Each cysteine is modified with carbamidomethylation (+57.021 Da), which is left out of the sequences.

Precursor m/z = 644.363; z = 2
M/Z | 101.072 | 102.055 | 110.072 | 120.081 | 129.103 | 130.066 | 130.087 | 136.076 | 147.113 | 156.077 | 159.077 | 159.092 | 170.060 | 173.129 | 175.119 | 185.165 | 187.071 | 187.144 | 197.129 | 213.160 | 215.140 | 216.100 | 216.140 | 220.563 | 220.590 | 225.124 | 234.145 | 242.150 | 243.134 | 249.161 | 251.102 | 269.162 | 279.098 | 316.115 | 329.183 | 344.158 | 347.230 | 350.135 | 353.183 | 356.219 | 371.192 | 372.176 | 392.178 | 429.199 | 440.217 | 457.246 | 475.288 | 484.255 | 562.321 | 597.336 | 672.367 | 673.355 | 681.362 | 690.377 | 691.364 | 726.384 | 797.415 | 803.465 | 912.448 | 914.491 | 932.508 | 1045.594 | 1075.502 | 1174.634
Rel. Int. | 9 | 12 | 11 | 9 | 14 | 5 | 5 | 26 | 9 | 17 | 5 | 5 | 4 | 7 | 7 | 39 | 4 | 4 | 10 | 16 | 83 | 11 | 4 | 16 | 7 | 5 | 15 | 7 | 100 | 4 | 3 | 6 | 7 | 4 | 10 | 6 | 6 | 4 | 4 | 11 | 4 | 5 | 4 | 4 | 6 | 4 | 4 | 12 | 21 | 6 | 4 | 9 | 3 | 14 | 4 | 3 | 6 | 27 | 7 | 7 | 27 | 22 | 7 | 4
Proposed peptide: LEIELQSQLSK
Posterior probability: 0.99
Chemical formula: C56H98N14O20 | Calculated mass: 1286.7082 Da | Share of listed intensity explained: 61% | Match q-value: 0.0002 | Neutral mass: 1286.711 Da | Termini: one end was not made by the enzyme | Order not fixed by the main ion series: none
Explained peaks:
imm(Q): 101.072
imm(E): 102.055
y1-H2O: 129.103
y1-NH3: 130.087
y1: 147.113
a2: 215.140
internal QS: 216.100
b2-H2O: 225.124
y2: 234.145
internal LQ: 242.150
b2: 243.134
internal LQS: 329.183
internal QSQ: 344.158
y3: 347.230
internal ELQ-H2O: 353.183
b3: 356.219
internal ELQ: 371.192
internal EIE: 372.176
y4: 475.288
y5: 562.321
y6-H2O: 672.367
y6-NH3: 673.355
y6: 690.377
y7: 803.465
y8-H2O: 914.491
y8: 932.508
y9: 1045.594
y10: 1174.634

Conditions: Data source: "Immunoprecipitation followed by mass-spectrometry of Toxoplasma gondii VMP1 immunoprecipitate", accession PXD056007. Organism: Toxoplasma gondii RH. Sample details: strain: RH TIR1; material: tachyzoites grown in human foreskin fibroblasts; genotype: parental (RHTIR1); treatment: no auxin (IAA); time: 48 h post-infection; extract: anti-HA immunoprecipitate. The proteins were cleaved with trypsin. Tandem mass spectra were obtained on Q Exactive HF by means of HCD fragmentation.